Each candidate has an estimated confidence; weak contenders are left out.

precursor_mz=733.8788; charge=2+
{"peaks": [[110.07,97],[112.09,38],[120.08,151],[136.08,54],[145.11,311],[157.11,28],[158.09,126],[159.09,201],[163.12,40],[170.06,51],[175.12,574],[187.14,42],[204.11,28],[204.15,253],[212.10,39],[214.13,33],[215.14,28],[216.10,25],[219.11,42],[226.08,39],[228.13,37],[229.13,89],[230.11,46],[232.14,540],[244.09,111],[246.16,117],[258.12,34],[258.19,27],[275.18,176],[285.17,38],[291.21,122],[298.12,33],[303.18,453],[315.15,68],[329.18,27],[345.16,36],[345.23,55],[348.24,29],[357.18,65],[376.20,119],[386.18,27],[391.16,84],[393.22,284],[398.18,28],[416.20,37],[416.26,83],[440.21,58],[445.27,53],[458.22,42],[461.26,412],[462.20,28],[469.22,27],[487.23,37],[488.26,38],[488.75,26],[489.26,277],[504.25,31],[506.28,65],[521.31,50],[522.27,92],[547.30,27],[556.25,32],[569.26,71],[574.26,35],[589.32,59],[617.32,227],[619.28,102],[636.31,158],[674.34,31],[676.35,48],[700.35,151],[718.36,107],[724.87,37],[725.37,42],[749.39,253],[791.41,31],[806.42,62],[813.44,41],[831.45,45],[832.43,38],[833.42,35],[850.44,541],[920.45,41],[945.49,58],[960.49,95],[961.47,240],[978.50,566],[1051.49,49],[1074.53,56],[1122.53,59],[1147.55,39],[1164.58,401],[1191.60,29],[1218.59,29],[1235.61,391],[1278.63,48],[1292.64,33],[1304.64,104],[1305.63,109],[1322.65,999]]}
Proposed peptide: (itraq4)-SAWQTLNEFAR [99%]
Elemental formula: C63[13C]3H99N18[15N]O19
Monoisotopic mass: 1465.7436 Da
Protein match: SEC23-interacting protein (Sec23ip, Q6NZC7)
Residues: 878-888
Observed mass: 1465.743 Da
Fragment matches: {"imm(R-17)": 112.09, "imm(F)": 120.08, "cleaved tag": 145.11, "y1-18": 157.11, "y1-17": 158.09, "imm(W)": 159.09, "y1": 175.12, "TL-28 internal": 187.14, "a1": 204.15, "QT-18 internal": 212.10, "TL internal": 215.14, "NE-28 internal": 216.10, "FA internal": 219.11, "NE-18 internal": 226.08, "LN internal": 228.13, "y2-17": 229.13, "QT internal": 230.11, "b1": 232.14, "NE internal": 244.09, "y2": 246.16, "AW internal": 258.12, "a2": 275.18, "b2-18": 285.17, "b2": 303.18, "WQ internal": 315.15, "TLN internal": 329.18, "LNE internal": 357.18, "y3-17": 376.20, "AWQ internal": 386.18, "NEF internal": 391.16, "y3": 393.22, "WQT-18 internal": 398.18, "WQT internal": 416.20, "TLNE internal": 458.22, "a3": 461.26, "NEFA internal": 462.20, "AWQT internal": 487.23, "b3": 489.26, "y4-18": 504.25, "y4": 522.27, "a4": 589.32, "b4": 617.32, "y5-17": 619.28, "y5": 636.31, "b5-18": 700.35, "b5": 718.36, "precursor-18^2+": 724.87, "precursor-17^2+": 725.37, "y6": 749.39, "b6-18": 813.44, "b6": 831.45, "y7-18": 832.43, "y7-17": 833.42, "y7": 850.44, "b7": 945.49, "y8-18": 960.49, "y8-17": 961.47, "y8": 978.50, "b8": 1074.53, "y9-17": 1147.55, "y9": 1164.58, "y10-17": 1218.59, "y10": 1235.61, "b10": 1292.64}

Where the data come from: The sample derives from Mus musculus. Peptides were produced with trypsin as the protease. Source instrument: Q Exactive.